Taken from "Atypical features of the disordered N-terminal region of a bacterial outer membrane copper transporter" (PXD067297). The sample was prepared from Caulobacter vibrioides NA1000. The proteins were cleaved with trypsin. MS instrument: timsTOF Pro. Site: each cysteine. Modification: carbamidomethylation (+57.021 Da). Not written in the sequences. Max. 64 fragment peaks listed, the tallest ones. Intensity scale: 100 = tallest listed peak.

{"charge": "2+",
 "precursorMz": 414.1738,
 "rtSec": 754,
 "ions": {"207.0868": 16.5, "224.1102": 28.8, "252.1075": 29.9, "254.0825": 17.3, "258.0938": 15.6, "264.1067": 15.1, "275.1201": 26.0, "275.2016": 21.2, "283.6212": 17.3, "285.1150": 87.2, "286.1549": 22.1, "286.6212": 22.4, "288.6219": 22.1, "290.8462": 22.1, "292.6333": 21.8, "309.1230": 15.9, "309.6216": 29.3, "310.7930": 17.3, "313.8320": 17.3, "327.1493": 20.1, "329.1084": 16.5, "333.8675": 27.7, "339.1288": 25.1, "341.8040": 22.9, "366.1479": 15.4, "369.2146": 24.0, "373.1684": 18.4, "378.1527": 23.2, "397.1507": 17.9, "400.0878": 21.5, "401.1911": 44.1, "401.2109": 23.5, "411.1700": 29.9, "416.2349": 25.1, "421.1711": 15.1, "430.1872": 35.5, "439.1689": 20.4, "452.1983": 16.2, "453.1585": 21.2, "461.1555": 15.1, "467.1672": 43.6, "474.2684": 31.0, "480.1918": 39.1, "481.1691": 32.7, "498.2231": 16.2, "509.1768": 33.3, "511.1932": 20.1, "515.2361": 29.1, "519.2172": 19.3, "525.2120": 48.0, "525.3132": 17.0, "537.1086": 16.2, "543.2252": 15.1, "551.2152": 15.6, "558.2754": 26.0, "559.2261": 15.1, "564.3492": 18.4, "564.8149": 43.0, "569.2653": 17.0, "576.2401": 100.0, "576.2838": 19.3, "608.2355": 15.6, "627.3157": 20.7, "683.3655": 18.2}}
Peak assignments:
y2 285.12
y4 519.22
y5 576.24
y5^2 288.62
b2 252.11
b3 309.12
b5 543.23
b4-H2O 378.15
b5-H2O 525.21
a2 224.11
a5 515.24
Call: NHGSFHE 65% or something unlisted 35%
Measured neutral mass: 826.333 Da